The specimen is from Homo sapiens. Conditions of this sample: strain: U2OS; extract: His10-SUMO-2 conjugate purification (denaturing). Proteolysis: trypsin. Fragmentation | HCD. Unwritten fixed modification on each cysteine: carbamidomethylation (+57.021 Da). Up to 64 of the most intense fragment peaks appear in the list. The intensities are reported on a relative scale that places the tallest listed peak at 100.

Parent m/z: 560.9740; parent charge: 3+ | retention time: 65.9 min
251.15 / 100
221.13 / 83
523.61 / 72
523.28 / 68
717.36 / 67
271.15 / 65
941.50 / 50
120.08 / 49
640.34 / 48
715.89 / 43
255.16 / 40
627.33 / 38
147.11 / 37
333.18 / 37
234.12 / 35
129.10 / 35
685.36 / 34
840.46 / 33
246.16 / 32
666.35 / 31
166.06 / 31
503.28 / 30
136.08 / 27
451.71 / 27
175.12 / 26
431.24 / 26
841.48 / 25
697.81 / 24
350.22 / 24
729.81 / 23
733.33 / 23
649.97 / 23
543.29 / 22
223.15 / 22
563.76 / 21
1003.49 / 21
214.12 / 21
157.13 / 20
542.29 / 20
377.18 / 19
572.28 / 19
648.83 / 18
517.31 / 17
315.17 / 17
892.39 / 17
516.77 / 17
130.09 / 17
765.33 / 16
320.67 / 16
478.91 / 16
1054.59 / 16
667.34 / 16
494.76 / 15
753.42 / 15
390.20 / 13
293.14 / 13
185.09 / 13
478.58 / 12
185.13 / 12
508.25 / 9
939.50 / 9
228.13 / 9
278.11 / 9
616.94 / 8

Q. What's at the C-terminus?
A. Lysine, written K.

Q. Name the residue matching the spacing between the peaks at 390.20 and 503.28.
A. Taking the difference yields 113.08, in agreement with leucine or isoleucine (L/I), residue mass 113.08.

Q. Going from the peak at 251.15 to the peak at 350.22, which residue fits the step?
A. Delta = 99.07; match: valine (V) (residue mass 99.07).

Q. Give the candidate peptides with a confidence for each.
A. {"LHVNYLTSLHLQDK": 0.99}

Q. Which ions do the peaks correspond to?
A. b2 251.15, y13^3 M+1 523.61, y13^3 523.28, y8 941.50, y5 640.34, y12^2 715.89, b5 627.33, y1 147.11, y1-H2O 129.10, y7 840.46, y11^2 666.35, y4 503.28, Y immonium 136.08, b3 350.22, a2 223.15, internal-VNY 377.18, y1-NH3 130.09, y5^2 320.67, y9 1054.59, y6 753.42, y3 390.20